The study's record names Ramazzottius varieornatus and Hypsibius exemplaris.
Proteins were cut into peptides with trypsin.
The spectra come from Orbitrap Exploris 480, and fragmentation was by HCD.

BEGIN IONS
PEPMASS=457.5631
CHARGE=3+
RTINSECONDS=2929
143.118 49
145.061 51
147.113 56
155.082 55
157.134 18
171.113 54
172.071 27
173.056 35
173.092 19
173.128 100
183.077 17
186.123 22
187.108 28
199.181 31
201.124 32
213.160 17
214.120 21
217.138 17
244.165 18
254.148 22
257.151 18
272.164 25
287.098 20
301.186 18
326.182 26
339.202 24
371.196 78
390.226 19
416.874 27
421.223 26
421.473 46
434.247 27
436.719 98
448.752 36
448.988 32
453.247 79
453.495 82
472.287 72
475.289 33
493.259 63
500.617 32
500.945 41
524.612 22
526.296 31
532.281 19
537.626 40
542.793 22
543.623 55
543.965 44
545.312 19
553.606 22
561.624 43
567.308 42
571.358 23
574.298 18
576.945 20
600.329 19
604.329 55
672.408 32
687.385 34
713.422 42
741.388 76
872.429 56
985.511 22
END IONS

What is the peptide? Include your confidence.
- DGNVLMHESQIK (very strong)

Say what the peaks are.
m/z 436.719: y7^2
m/z 371.196: y6^2
m/z 741.388: y6
m/z 493.259: y8^2
m/z 147.113: y1
m/z 872.429: y7
m/z 604.329: y5
m/z 145.061: a2
m/z 173.056: b2
m/z 475.289: y4
m/z 542.793: y9^2
m/z 985.511: y8
m/z 287.098: b3

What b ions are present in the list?
b2 and b3.

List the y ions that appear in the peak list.
y1, y4, y5, y6, y7, y8 and y9.

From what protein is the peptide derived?
T-complex protein 1 subunit zeta (RvY_12547-1, A0A1D1VJV3, Ramazzottius varieornatus), residues 59 to 70 (other genes whose proteins hold it: 1).